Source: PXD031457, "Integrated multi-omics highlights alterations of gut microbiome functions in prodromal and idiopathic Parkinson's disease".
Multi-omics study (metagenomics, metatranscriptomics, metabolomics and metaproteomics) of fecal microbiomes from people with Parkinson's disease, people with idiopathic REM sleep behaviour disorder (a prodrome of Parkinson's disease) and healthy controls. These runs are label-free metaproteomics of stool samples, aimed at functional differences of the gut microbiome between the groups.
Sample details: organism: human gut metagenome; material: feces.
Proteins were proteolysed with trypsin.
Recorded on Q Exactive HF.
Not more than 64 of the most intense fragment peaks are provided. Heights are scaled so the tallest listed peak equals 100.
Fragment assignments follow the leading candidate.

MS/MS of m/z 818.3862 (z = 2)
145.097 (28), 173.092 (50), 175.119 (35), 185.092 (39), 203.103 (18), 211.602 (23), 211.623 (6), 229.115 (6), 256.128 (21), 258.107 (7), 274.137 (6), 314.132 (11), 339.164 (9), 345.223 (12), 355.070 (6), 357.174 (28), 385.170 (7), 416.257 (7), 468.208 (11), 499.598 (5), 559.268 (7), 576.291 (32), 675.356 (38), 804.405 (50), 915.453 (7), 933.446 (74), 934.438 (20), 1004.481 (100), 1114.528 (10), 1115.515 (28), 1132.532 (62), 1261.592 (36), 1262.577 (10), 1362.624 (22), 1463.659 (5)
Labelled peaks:
y1 +R	175.119
y3 +GI	345.223
y4 +A	416.257
y5 +C[+57.0215]	576.291
y6 +V	675.356
y7 +E	804.405
y8 +Q[+0.9840]	933.446
y9 +A	1004.481
y10 +Q	1132.532
y11 +E	1261.592
y12 +T	1362.624
y13 +T	1463.659
b2 +TA	173.092
b3 +T	274.137
y5-NH3	559.268
y8-H2O	915.453
y10-H2O	1114.528
y10-NH3	1115.515
b3-H2O	256.128
b4-H2O	357.174
a2	145.097
int. TT-H2O	185.092
int. TT	203.103
int. EQ	258.107
Top hit: TATTEQAQ[+0.9840]EVC[+57.0215]AGIR
Confidence: 99%
Precursor mass error: +0.5 ppm
Cleavages seen: 12 of 14
Observed mass: 1634.758 Da